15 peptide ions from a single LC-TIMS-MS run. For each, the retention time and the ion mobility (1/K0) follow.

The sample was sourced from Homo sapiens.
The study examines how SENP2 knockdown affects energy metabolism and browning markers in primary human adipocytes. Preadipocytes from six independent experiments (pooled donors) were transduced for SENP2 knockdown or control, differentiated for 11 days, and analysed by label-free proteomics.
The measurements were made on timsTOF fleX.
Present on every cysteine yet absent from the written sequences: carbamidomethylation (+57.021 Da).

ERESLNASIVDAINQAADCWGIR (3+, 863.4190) RT 79.2 min; 1/K0 = 0.947
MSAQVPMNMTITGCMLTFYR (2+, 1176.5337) RT 73.7 min; 1/K0 = 1.231
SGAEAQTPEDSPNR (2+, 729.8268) RT 4.7 min; 1/K0 = 0.927
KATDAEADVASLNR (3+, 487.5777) RT 10.5 min; 1/K0 = 0.798
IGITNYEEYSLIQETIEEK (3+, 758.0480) RT 66.8 min; 1/K0 = 0.944
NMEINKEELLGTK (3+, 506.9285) RT 24.9 min; 1/K0 = 0.758
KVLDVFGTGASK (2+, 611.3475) RT 22.8 min; 1/K0 = 0.904
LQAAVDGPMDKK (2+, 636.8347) RT 6.5 min; 1/K0 = 0.940
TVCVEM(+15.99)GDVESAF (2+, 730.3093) RT 38.2 min; 1/K0 = 0.968
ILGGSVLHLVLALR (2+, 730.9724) RT 77.8 min; 1/K0 = 1.062
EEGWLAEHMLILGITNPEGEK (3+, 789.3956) RT 71.3 min; 1/K0 = 0.913
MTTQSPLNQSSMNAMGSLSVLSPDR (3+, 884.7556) RT 55.6 min; 1/K0 = 1.063
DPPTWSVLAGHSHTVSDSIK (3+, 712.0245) RT 34.1 min; 1/K0 = 0.953
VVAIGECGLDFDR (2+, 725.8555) RT 40.6 min; 1/K0 = 0.956
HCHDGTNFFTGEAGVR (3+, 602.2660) RT 18.6 min; 1/K0 = 0.831